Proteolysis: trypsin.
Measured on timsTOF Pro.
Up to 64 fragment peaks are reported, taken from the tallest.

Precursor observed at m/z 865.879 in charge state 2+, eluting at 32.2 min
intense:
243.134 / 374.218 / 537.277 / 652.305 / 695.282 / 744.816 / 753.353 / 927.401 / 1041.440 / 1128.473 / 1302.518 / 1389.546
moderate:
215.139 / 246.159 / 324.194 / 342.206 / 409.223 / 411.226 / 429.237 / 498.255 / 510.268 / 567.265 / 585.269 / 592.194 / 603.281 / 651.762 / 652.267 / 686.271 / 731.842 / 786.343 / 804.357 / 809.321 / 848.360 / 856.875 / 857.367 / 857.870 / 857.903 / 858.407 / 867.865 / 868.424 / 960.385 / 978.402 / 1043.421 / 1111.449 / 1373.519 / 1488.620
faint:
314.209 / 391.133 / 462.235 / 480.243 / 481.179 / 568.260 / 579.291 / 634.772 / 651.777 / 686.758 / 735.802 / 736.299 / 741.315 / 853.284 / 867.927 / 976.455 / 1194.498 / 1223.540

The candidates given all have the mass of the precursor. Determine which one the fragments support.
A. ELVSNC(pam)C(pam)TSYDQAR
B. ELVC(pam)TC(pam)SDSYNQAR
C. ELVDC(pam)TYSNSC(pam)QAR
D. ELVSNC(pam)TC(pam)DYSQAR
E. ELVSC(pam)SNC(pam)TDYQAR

It is E, ELVSC(pam)SNC(pam)TDYQAR.

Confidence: very high
Assignments:
ion	m/z
a2	215.139
b2	243.134
y2	246.159
a3	314.209
b3-H2O	324.194
b3	342.206
y3	374.218
b4-H2O	411.226
b4	429.237
y4	537.277
b5-H2O	585.269
b5	603.281
y10++	651.762
y5	652.305
y11-H2O++	686.271
y11-NH3++	686.758
y11++	695.282
y12-H2O++	735.802
y12-NH3++	736.299
y12++	744.816
y6	753.353
b7-H2O	786.343
b7	804.357
precursor-H2O++	856.875
precursor-NH3++	857.367
precursor-NH3++ M+1	857.870
y7	927.401
b8-H2O	960.385
b8	978.402
y8	1041.440
y9-NH3	1111.449
y9	1128.473
y10	1302.518
y11	1389.546
y12	1488.620